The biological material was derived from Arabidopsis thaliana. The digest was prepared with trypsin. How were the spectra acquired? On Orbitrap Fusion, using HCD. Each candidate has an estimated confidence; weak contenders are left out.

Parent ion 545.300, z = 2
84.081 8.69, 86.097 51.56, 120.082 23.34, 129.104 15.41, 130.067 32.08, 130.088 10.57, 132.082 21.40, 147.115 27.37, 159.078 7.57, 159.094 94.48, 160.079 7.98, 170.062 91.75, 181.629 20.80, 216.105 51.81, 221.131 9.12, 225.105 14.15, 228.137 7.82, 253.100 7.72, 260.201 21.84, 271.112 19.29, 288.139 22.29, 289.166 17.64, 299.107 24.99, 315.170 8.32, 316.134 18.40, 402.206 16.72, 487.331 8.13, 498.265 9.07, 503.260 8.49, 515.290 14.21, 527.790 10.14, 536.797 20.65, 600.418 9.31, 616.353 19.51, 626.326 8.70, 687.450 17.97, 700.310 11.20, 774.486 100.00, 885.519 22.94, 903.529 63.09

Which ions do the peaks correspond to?
84.081 is immonium K-NH3 | 86.097 is immonium L/I | 129.104 is y1-H2O | 130.088 is y1-NH3 | 147.115 is y1 | 159.094 is immonium W | 228.137 is internal LN | 260.201 is y2 | 288.139 is a2 | 315.170 is internal SLN | 316.134 is b2 | 402.206 is internal SSLN | 487.331 is y4 | 536.797 is p-NH3 2+ | 600.418 is y5 | 687.450 is y6 | 700.310 is b6-NH3 | 774.486 is y7 | 885.519 is y8-H2O | 903.529 is y8

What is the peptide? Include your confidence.
WESSLNILK, 99%

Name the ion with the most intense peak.
m/z 774.486 is identified as y7, representing the last 7 residues (SSLNILK), charge 1+.